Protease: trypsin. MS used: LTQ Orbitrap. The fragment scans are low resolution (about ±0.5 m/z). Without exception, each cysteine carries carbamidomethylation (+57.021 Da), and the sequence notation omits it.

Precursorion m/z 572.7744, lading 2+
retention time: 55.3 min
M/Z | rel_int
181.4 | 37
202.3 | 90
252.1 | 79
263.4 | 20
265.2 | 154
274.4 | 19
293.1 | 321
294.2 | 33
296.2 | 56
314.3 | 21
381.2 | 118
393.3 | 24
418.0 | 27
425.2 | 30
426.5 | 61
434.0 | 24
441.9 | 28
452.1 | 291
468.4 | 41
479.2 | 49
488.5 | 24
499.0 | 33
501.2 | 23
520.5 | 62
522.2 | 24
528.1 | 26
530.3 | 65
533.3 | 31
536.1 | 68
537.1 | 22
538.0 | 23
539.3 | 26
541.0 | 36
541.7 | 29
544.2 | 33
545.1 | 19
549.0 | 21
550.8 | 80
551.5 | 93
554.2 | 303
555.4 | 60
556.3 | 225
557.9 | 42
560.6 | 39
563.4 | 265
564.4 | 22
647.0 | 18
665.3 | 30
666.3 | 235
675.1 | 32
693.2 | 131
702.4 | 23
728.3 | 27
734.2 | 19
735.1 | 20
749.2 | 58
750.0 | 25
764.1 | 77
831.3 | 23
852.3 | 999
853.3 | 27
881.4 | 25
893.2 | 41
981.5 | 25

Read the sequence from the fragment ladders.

The neutral mass of the precursor (m/z 572.7744, 2+) is 1143.534 Da.

y series | from C-terminus | start H2O + H+ (19.018):
y 252.1: +233.1 = residues not identified by this step
y 381.2: +129.1 = E
y 452.1: +70.9 = A
y 551.5: +99.4 = V
y 666.3: +114.8 = D
y 852.3: +186.0 = W
y 981.5: +129.2 = E
MH+ - last y ion: 163.0 = Y

Beginning at a proton (1.007), read the b ions from the N-terminus:
b2 293.1: +292.1 = a gap that may be E + Y (this step gives no order)
b3 479.2: +186.1 = W
b5 693.2: +214.0 = a gap that may be D + V, or L/I + T (this step gives no order)
b6 764.1: +70.9 = A
b7 893.2: +129.1 = E
(MH+ - H2O) less the final b ion: 233.3 = residues not identified by this step

Together the steps give YEWDVAE[233.1 Da], with each open stretch written as its mass.

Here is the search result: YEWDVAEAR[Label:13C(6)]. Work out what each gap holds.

233.1: AR[Label:13C(6)], 233.158 by calculation
Total: 1143.529 Da calculated, 1143.534 Da from the precursor.

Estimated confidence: near certain
Fragment annotation:
252.1,y2
381.2,y3
452.1,y4
551.5,y5
666.3,y6
852.3,y7
981.5,y8
293.1,b2
479.2,b3
693.2,b5
764.1,b6
893.2,b7
533.3,y5-18
265.2,a2
563.4,precursor-18(2+)
853.3,y7 13C